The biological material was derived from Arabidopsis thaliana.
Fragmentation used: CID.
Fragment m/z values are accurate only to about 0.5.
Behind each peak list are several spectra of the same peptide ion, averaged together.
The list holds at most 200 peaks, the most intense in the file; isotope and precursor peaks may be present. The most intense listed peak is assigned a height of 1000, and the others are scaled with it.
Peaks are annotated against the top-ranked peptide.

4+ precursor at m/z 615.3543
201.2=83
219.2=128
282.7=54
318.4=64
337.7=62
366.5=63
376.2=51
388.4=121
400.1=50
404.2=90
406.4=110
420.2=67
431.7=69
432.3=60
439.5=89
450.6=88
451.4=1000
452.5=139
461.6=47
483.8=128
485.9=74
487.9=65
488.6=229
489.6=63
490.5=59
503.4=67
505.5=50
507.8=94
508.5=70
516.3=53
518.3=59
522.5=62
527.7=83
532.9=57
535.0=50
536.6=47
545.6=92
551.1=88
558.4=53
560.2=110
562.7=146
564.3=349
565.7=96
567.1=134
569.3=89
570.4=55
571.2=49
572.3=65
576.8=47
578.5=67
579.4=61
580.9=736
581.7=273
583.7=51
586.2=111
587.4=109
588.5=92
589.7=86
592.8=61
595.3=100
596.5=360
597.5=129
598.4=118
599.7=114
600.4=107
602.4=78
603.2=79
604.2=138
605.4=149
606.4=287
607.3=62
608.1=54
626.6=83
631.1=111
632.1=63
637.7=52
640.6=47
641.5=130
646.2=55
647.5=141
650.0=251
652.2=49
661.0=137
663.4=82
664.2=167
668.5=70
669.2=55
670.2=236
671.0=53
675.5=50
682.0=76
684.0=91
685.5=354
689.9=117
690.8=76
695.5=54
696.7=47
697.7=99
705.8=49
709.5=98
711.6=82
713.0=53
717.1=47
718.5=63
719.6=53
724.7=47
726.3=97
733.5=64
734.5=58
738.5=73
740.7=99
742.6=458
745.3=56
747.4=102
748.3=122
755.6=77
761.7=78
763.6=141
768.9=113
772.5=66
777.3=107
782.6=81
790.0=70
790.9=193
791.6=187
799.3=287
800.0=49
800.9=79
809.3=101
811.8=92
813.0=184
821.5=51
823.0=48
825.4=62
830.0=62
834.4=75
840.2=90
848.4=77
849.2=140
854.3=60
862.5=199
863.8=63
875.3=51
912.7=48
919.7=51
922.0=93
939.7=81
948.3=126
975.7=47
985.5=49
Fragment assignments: y1+ +K(+304.21) 451.4, y2+ +I 564.3, y8++ 650.0, y9++ +A 685.5, y10++ +N 742.6, y11++ +I 799.3, y13++ +FV 922.0, b1+ +(+304.21)-T 406.4, b2+ +P 503.4, b4+ +LF 763.6, b5+ +V 862.5, b6+ +I 975.7, b8++ +NA 580.9, b10++ +AF 689.9, b11++ +D 747.4, b14++ +SWQ 948.3, y1+ isotope 452.5
Match: (+304.21)-TPLFVINAAFDSWQIK(+304.21) (high)
Modified residues: an iTRAQ 8-plex tag on the N-terminus and an iTRAQ 8-plex tag on K16
Molecular formula: C103[13C]14H180N26[15N]2O29
Cleavages seen: 12 of 15